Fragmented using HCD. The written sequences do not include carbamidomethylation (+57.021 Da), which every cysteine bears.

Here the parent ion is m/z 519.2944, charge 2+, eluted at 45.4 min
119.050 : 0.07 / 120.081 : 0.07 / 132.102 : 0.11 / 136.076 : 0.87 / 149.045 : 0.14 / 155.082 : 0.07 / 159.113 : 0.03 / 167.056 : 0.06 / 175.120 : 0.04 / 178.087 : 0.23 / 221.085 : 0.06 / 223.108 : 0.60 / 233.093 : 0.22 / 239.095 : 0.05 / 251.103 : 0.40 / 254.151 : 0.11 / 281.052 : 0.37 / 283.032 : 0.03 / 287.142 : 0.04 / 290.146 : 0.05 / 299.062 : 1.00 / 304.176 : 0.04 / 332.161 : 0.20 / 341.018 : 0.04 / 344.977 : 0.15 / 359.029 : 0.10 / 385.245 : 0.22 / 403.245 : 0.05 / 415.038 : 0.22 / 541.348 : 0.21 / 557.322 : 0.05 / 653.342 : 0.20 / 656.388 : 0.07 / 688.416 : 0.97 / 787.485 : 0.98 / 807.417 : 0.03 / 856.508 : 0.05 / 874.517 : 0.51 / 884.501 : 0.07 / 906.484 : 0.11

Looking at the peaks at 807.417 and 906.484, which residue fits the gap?
The peaks are 99.067 apart, matching valine (V) with residue mass 99.068.

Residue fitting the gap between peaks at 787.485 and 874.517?
A difference of 87.032 is observed; it matches serine (S), residue mass 87.032.

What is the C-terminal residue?
Leucine or isoleucine (L/I)

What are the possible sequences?
YSVFRPGVL (high, 99%)

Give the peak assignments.
m/z 132.102: y1
m/z 385.245: y4
m/z 541.348: y5
m/z 688.416: y6
m/z 787.485: y7
m/z 874.517: y8
m/z 251.103: b2
m/z 653.342: b5
m/z 807.417: b7
m/z 906.484: b8
m/z 856.508: y8-H2O
m/z 233.093: b2-H2O
m/z 332.161: b3-H2O
m/z 223.108: a2
m/z 155.082: internal-PG
m/z 254.151: internal-PGV
m/z 304.176: internal-FR
m/z 403.245: internal-VFR
m/z 120.081: immonium F
m/z 136.076: immonium Y

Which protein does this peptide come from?
Protein HTATIP2 (HTATIP2, Q9BUP3), residues 162 to 170.

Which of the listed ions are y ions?
y1, y4, y5, y6, y7 and y8.